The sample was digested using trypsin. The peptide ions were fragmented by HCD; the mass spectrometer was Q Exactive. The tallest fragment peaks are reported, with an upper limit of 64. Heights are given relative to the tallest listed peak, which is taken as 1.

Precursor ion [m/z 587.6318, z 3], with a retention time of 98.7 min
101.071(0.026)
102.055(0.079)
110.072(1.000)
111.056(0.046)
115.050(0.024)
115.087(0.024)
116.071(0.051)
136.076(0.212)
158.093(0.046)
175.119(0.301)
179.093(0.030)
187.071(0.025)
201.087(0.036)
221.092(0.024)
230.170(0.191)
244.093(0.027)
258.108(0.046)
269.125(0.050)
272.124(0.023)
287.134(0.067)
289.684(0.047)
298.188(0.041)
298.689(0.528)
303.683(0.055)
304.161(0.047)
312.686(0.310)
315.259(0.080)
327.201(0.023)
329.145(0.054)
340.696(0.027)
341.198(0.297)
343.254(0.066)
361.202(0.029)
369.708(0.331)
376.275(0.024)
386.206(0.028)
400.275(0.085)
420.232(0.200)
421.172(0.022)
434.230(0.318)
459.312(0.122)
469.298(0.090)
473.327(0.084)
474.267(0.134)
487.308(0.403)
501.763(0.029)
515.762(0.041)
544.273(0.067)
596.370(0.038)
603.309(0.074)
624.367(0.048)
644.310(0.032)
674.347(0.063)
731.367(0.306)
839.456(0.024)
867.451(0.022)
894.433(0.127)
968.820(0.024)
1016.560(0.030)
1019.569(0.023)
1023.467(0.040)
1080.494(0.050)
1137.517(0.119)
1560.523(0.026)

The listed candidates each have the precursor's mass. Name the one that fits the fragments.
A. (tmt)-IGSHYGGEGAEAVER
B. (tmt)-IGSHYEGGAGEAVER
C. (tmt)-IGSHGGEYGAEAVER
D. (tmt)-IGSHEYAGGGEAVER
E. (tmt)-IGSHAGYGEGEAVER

C, peptide (tmt)-IGSHGGEYGAEAVER. Ion matches (b and y): 15 for A, 13 for B, 22 for C, 11 for D and 11 for E.

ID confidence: 99%
Ions assigned:
- imm. H, 110.07
- b3, 487.31
- b6^2+, 369.71
- b7^2+, 434.23
- b4^2+, 312.69
- y7, 731.37
- y1, 175.12
- b5^2+, 341.20
- imm. Y, 136.08
- cleaved tag, 230.17
- y4, 474.27
- y8, 894.43
- a3, 459.31
- y11, 1137.52
- b3-H2O, 469.30
- b2, 400.28
- a1, 315.26
- imm. E, 102.06
- y5, 603.31
- y2-NH3, 287.13
- b9^2+, 544.27
- b1, 343.25
- y6, 674.35
- b4-H2O^2+, 303.68
- internal GAEA, 329.15
- y10, 1080.49
- b4, 624.37
- y2, 304.16
- y1-NH3, 158.09
- internal GAE, 258.11
- b8^2+, 515.76
- y9, 1023.47
- a4, 596.37
- internal AE, 201.09
- b11^2+, 644.31
- y3-NH3, 386.21
- internal GGE, 244.09
- internal GE, 187.07
- a7, 839.46
- internal YG, 221.09
- internal GG, 115.05
- internal AEA, 272.12
- b7, 867.45
- internal EYGA, 421.17